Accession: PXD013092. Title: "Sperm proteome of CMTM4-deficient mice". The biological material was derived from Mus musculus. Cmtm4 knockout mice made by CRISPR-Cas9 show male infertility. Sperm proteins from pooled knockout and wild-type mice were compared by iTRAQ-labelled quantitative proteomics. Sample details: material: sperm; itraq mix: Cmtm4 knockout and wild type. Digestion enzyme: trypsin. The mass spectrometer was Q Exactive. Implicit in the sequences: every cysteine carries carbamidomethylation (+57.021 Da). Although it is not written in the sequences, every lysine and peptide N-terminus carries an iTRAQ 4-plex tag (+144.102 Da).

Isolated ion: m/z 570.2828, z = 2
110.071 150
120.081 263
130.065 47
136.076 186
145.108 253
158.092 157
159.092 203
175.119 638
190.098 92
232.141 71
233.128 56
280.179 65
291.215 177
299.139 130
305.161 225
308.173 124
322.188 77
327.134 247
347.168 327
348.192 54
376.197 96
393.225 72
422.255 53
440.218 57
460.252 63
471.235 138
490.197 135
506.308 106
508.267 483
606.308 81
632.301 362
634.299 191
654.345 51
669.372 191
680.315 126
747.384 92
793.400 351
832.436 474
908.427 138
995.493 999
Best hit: SDIGDWFR
Estimated probability: 99%
Molecular formula: C49[13C]3H74N13[15N]O15; Error: -1.6 ppm; Intensity explained: 48%; Protein match: Derlin-1 (Derl1, Q99J56); Residues: 2-9; Neutral mass: 1138.551 Da; Order not fixed by the main ion series: G4-D5
Fragment annotation: 120.081 = imm(F), 145.108 = tag ion, 158.092 = y1-NH3, 159.092 = imm(W), 175.119 = y1, 232.141 = b1, 305.161 = y2-NH3, 322.188 = y2, 347.168 = b2, 460.252 = b3, 508.267 = y3, 632.301 = b5, 680.315 = y5, 793.400 = y6, 908.427 = y7